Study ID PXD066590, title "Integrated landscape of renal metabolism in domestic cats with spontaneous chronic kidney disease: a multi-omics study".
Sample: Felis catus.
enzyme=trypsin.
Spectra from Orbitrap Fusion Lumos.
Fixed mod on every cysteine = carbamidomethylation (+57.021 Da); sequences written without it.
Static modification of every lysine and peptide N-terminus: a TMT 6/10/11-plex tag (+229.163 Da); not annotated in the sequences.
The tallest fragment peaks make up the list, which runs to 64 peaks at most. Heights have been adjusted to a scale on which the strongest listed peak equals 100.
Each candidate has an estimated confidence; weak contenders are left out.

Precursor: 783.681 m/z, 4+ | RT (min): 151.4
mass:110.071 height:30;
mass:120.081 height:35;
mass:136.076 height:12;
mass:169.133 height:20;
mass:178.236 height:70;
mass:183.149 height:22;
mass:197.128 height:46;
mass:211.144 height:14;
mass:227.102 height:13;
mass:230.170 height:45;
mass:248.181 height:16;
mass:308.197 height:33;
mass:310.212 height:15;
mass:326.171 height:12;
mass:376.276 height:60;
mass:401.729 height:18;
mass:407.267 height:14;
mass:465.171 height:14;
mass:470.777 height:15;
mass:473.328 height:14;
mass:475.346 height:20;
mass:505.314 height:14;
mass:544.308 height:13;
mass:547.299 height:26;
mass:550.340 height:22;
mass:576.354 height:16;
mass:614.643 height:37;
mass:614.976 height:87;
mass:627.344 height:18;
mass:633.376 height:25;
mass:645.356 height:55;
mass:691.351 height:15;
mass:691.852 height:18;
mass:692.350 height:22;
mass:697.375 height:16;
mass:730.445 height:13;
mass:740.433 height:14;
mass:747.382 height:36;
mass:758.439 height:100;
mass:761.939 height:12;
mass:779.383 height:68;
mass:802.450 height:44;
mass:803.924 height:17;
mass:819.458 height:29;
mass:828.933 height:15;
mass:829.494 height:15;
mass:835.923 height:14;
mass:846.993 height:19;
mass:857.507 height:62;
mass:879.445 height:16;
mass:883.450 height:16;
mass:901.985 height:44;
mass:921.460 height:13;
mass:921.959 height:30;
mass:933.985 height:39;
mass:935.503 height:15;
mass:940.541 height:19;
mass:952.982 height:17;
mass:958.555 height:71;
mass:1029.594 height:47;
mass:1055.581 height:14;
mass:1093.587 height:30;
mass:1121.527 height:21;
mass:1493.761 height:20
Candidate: AGWTIVTPPIPVIPDDHPLWM(+15.99)SSK
Confidence: very high, 99%
Elemental formula: C141[13C]8H229N31[15N]2O38S
Calculated mass: 3130.6931 Da
Matched intensity: 58%
Bonds covered: 13 of 23
Measured neutral mass: 3130.695 Da
Fragment matches: immonium H at 110.071, cleaved tag at 230.170, internal PPI at 308.197, internal IPV at 310.212, internal IPD at 326.171, y1 at 376.276, internal PIPV at 407.267, internal PDDH at 465.171, b3 at 544.308, y7++ at 547.299, y3 at 550.340, b4-H2O at 627.344, y4-CH4SO at 633.376, b4 at 645.356, y4 at 697.375, a5 at 730.445, b5-H2O at 740.433, y11-CH4SO++ at 747.382, b5 at 758.439, y11++ at 779.383, y12-CH4SO++ at 803.924, y5-CH4SO at 819.458, y12++ at 835.923, b6 at 857.507, y5 at 883.450, y14-CH4SO++ at 901.985, y14++ at 933.985, b7-H2O at 940.541, b7 at 958.555, y7-CH4SO at 1029.594, y7 at 1093.587, y11-CH4SO at 1493.761